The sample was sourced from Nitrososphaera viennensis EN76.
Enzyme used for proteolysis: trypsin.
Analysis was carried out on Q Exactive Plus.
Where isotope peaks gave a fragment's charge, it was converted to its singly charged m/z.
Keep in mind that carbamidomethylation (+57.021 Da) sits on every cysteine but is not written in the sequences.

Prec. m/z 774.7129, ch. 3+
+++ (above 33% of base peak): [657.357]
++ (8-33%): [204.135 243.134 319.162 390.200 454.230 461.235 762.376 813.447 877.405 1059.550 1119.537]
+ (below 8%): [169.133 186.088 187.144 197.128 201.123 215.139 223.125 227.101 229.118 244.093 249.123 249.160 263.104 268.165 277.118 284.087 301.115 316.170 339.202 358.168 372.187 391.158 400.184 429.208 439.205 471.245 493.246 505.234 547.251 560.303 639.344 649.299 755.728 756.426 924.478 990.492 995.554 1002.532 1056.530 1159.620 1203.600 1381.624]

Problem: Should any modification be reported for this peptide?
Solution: Negative.

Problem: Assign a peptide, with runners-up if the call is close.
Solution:
1) NDKAGYIDLEFDQGVPVAADGK, firm

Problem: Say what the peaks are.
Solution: 204.135 [y2]; 319.162 [y3]; 390.200 [y4]; 461.235 [y5]; 560.303 [y6]; 657.357 [y7]; 756.426 [y8]; 813.447 [y9]; 1056.530 [y11]; 1203.600 [y12]; 358.168 [b3]; 429.208 [b4]; 649.299 [b6]; 762.376 [b7]; 877.405 [b8]; 439.205 [b8^2]; 990.492 [b9]; 1119.537 [b10]; 1381.624 [b12]; 372.187 [y4-H2O]; 639.344 [y7-H2O]; 924.478 [y10-NH3]; 169.133 [internal VP-CO]; 186.088 [internal QG]; 197.128 [internal VP]; 201.123 [internal ID-CO]; 215.139 [internal LE-CO]; 229.118 [internal ID]; 243.134 [internal LE]; 244.093 [internal DQ]; 249.123 [internal EF-CO]; 263.104 [internal FD]; 268.165 [internal PVA]; 277.118 [internal EF]; 301.115 [internal DQG]; 339.202 [internal PVAA]; 391.158 [internal FDQ]; 400.184 [internal DQGV]; 454.230 [internal PVAAD]; 471.245 [internal IDLE]

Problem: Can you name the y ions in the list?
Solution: y2, y3, y4, y5, y6, y7, y8, y9, y11 and y12.

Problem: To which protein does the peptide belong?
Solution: Argininosuccinate synthase (argG, A0A060HL48), residues 215 to 236.